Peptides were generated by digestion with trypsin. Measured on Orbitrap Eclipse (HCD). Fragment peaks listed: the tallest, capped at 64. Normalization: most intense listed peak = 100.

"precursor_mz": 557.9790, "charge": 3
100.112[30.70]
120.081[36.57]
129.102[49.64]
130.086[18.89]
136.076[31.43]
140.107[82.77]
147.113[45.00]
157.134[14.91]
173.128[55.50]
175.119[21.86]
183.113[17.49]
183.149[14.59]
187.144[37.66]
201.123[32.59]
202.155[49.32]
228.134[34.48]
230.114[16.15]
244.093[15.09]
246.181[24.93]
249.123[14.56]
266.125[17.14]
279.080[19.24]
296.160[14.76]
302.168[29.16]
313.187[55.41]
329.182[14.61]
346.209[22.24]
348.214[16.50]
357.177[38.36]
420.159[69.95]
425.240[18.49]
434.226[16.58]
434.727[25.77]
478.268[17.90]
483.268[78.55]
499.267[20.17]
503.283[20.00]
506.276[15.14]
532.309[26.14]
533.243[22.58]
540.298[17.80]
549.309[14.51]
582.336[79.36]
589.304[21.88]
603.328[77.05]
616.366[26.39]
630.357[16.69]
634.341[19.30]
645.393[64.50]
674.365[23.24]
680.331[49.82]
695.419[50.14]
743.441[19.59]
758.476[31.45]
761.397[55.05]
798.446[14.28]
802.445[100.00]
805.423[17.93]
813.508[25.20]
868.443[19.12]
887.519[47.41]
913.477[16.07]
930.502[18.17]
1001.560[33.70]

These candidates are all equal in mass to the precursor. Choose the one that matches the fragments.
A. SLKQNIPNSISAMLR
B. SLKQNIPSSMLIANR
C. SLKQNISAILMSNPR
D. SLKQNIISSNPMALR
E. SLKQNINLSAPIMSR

Chosen: E (SLKQNINLSAPIMSR).

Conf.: firm, 99%
Peaks accounted for: a2+ 173.128 | y1+ 175.119 | b2-H2O+ 183.113 | b2+ 201.123 | y5++ 302.168 | y4+ 506.276 | y5+ 603.328 | y6+ 674.365 | y7+ 761.397 | b7+ 798.446
Apparently also in the isolation window: INEILSNALK (2+, m/z 557.83): y1+ 147.113 | b2+ 228.134 | b3+ 357.177 | y5+ 532.309 | y6+ 645.393 | y7+ 758.476 | y8+ 887.519 | y9+ 1001.560